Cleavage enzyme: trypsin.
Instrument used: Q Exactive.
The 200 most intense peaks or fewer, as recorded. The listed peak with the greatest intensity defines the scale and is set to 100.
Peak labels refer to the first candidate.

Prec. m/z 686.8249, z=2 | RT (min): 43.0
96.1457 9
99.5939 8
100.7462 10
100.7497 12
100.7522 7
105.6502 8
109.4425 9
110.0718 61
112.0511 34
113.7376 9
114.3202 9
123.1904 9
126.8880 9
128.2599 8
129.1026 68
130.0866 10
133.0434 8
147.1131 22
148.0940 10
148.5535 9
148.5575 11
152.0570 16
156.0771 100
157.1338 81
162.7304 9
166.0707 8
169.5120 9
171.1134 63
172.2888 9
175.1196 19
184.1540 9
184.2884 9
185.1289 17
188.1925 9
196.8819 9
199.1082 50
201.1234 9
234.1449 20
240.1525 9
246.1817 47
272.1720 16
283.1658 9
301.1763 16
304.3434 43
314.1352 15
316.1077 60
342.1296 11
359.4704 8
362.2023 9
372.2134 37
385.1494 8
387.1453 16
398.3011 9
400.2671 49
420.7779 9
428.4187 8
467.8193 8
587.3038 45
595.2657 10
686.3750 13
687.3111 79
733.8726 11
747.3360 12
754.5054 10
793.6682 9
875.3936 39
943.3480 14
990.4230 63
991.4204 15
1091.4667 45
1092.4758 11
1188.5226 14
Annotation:
y1-18 129.10
y1-17 130.09
imm C(cam) 133.04
y1 147.11
a2 157.13
b2 185.13
y2 246.18
internal PTD 314.14
internal PED 342.13
y5 587.30
y6 747.34
y8 875.39
y9 990.42
y9 M+1 991.42
y10 1091.47
y10 M+1 1092.48
y11 1188.52
Top candidate: ALPTDGAC[+57.0215]PEDVK
Assignment confidence: high
Lower-ranked matches: none
Calculated monoisotopic mass: 1371.6340 Da
Error: +0.9 ppm
Cleavages seen: 8 of 12
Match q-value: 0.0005
Peptide ends: one end was not made by the enzyme
Order not shown by the fragments: A1-L2, G6-A7, P9-D11